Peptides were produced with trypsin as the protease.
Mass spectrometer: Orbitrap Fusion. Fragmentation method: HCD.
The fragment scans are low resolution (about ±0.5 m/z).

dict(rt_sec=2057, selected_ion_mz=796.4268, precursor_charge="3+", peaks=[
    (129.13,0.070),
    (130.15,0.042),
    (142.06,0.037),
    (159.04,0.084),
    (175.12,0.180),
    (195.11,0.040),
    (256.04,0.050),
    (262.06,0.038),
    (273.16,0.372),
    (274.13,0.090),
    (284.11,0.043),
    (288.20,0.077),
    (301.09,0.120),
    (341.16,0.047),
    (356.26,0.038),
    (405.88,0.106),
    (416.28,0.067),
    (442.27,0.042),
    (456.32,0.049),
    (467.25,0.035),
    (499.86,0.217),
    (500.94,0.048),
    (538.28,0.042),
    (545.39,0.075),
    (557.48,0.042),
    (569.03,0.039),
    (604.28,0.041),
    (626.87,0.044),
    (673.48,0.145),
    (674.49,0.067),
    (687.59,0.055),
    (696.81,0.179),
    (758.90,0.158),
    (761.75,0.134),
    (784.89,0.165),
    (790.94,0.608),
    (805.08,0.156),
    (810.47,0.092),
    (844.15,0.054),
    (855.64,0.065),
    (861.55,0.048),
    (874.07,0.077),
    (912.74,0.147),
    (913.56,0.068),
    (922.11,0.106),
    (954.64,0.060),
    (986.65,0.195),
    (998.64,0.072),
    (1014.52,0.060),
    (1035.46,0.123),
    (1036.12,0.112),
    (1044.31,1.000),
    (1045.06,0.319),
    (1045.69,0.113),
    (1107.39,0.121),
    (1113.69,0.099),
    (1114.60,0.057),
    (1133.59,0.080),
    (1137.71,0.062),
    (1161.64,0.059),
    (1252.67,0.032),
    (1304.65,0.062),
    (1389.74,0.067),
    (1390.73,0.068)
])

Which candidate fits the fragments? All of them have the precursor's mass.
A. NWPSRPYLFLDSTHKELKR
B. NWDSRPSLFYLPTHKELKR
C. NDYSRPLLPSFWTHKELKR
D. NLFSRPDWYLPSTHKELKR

The peptide is NWPSRPYLFLDSTHKELKR (A).

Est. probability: 0.99
Peak labels:
159.04 → imm(W)
175.12 → y1
273.16 → a2
284.11 → b2-NH3
301.09 → b2
405.88 → y6++
416.28 → y3
456.32 → y7++
467.25 → b4-H2O
499.86 → y8++
545.39 → y4
557.48 → y9++
673.48 → y5
674.49 → y5 iso1
687.59 → y11++
696.81 → y17+++
810.47 → y6
874.07 → y14++
922.11 → b15++
986.65 → b16++ or y16-H2O++
998.64 → y8
1014.52 → b8
1044.31 → y17++
1107.39 → b18++
1113.69 → y9
1114.60 → y9 iso1
1133.59 → a9
1161.64 → b9
1389.74 → b11
1390.73 → b11 iso1